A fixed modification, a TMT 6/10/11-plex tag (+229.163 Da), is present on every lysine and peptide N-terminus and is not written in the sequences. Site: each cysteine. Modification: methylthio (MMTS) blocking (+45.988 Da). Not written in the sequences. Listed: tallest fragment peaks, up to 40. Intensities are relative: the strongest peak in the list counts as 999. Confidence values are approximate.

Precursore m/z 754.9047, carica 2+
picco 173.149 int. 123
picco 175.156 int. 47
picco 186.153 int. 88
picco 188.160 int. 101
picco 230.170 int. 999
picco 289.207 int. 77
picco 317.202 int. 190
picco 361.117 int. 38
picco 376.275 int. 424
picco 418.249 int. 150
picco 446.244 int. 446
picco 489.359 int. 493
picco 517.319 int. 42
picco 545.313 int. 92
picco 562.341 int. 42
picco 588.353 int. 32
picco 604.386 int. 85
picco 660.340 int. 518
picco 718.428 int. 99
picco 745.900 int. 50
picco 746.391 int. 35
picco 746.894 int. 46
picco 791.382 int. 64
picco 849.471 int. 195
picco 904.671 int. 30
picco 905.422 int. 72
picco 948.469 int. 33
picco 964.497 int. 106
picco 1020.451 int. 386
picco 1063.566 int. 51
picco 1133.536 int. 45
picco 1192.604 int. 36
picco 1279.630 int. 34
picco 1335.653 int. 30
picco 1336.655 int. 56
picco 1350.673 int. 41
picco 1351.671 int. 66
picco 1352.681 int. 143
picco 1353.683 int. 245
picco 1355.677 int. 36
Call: SEVDMNDIK
How sure: 99%
Chemical formula: C58[13C]8H111N13[15N]2O22S | Calculated mass: 1507.7958 Da | Share of listed intensity explained: 81% | Bond coverage: 8 of 8 | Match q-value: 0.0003 | Protein match: Annexin A1 (ANXA1, P51662) | Position in protein: 304-312 | Organism: Oryctolagus cuniculus | Precursor neutral mass: 1507.795 Da | Residues whose order the peaks leave open: none
Assignments: 230.170 cleaved tag, 289.207 a1, 317.202 b1, 361.117 int. DMN, 376.275 y1, 418.249 a2, 446.244 b2, 489.359 y2, 517.319 a3, 545.313 b3, 604.386 y3, 660.340 b4, 718.428 y4, 745.900 prec-H2O^2, 746.391 prec-NH3^2, 746.894 prec-NH3^2 isotope, 791.382 b5, 849.471 y5, 905.422 b6, 964.497 y6, 1020.451 b7, 1063.566 y7, 1133.536 b8, 1192.604 y8

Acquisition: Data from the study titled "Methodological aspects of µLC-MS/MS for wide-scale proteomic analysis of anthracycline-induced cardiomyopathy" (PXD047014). Taxon: Oryctolagus cuniculus. The study tests whether microflow LC-MS/MS can replace nanoflow LC-MS/MS for deep TMT-based proteomics, applied to rabbit left ventricular myocardium from severe daunorubicin-induced cardiomyopathy. Three daunorubicin-treated and three saline control rabbits were TMT-labelled, pooled, and analysed after 1D or 2D (high-pH fractionation) separation. The protease here was trypsin. Fragmentation by HCD; spectra measured on Q Exactive.